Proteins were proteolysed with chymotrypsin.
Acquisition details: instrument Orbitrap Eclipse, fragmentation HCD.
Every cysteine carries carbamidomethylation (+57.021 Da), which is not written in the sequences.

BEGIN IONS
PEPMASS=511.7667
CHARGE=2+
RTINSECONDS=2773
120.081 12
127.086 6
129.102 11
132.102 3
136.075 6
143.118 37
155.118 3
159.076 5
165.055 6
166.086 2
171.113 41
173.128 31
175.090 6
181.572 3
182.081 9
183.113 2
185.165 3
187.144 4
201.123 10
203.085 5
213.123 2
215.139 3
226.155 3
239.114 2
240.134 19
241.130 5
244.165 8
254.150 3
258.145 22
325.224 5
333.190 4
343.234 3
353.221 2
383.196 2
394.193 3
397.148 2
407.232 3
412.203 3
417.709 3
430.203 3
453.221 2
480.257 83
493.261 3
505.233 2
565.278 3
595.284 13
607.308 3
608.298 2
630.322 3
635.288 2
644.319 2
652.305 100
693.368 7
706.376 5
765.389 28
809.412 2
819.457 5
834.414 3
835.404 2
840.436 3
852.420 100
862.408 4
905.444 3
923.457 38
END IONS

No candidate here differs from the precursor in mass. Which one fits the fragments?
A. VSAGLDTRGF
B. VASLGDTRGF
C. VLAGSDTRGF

B: VASLGDTRGF. The b and y ions that match come to 8 for A, 11 for B and 5 for C.

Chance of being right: 0.99
Matched peaks: 120.081 [imm F], 143.118 [a2], 159.076 [int. AS], 166.086 [y1], 171.113 [b2], 173.128 [int. SL-CO], 183.113 [int. SL-H2O], 201.123 [int. SL], 240.134 [b3-H2O], 258.145 [b3], 353.221 [b4-H2O], 383.196 [y7 2+], 417.709 [y8-H2O 2+], 430.203 [int. GDTR], 480.257 [y4], 595.284 [y5], 644.319 [b7], 652.305 [y6], 765.389 [y7], 834.414 [y8-H2O], 852.420 [y8], 905.444 [y9-H2O], 923.457 [y9]